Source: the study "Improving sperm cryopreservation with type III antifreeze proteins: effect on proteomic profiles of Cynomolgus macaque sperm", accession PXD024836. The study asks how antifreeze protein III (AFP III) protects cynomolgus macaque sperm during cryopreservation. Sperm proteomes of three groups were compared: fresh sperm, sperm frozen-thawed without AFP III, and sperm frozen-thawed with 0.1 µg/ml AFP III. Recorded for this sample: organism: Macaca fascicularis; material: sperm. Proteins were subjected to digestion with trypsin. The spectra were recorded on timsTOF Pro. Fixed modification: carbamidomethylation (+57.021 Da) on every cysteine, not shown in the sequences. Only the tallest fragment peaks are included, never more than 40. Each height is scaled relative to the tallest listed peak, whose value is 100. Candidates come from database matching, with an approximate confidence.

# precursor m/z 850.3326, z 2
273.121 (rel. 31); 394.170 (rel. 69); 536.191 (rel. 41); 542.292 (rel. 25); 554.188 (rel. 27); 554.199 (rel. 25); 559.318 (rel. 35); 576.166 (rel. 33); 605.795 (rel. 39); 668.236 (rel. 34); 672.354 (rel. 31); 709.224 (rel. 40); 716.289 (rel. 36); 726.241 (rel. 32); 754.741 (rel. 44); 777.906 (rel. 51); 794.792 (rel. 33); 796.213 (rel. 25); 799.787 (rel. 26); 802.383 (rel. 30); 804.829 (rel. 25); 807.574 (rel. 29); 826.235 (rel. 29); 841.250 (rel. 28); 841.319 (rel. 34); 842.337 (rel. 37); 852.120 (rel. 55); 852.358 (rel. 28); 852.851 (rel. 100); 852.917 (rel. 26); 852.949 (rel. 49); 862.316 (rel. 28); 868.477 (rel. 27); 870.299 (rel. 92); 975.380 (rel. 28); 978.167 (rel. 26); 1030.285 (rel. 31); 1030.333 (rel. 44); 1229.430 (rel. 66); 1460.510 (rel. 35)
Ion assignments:
y3 394.170
y4-H2O 536.191
b5 542.292
y4 554.199
y6-NH3 709.224
y6 726.241
precursor-H2O++ 841.319
y8 870.299
y9 1030.333
y11 1229.430
ID: LKDNAQCGSGDCCSK
Certainty: near certain
Modifications: only the fixed ones; Elemental formula: C63H106N22O27S3; Mass error: -14.9 ppm; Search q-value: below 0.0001